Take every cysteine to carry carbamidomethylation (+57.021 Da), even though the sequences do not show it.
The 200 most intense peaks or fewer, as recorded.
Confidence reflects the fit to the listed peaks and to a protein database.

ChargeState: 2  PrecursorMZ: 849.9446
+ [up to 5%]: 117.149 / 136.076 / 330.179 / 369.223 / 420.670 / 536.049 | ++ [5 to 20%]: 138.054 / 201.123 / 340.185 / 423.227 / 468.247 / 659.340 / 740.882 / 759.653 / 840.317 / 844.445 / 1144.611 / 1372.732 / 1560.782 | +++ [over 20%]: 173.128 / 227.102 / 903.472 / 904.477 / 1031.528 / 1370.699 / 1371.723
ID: SLQPEIQPFPQTASR
Confidence in the match: 90%
Mods: none; Theoretical neutral mass: 1697.8737 Da; Mass error: +0.6 ppm; Species: Mus musculus; Observed mass: 1697.875 Da
Peak labels: a2 (173.128), b2 (201.123), PE internal (227.102), PEI internal (340.185), LQPE internal (468.247), y6 (659.340), y13-H2O++ (740.882), y8 (903.472), y8 isotope (904.477), y9 (1031.528), y10 (1144.611), y12 (1370.699)

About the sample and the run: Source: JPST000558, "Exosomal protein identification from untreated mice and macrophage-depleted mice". Sample from Mus musculus. The sample: material: plasma-derived exosomes; treatment: untreated. Proteolysis: trypsin. MS/MS acquired on Q Exactive.